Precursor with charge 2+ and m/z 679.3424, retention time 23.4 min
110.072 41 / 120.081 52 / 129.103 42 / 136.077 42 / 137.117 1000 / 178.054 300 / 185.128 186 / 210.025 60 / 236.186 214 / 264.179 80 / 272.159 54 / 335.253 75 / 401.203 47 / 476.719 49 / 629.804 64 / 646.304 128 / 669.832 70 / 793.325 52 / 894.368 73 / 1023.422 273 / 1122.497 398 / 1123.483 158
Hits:
* VK(+8)VETYNDESR(+10) | 99%
Modified residues: a heavy SILAC label on K2 and a heavy SILAC label on R11 | Chemical formula: C44[13C]12H90N10[15N]6O22 | Monoisotopic mass: 1356.6640 Da | Precursor neutral mass: 1356.670 Da
Labelled peaks: y9 at 1122.497, y8 at 1023.422, b2 at 236.186, y1 at 185.128, b3 at 335.253, y7 at 894.368, y10 2+ at 629.804, y2 at 272.159, y6 at 793.325, y3 at 401.203, immonium Y at 136.077

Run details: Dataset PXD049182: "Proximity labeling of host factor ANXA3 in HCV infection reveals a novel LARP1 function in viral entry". The sample: organism: Homo sapiens; hepatitis C virus; strain: Huh7.5; material: cell lysate streptavidin pull-down; extract: biotinylated proteins, streptavidin enrichment, in-gel trypsin digest. Digested with trypsin. Mass spectrometer Q Exactive, fragmentation HCD.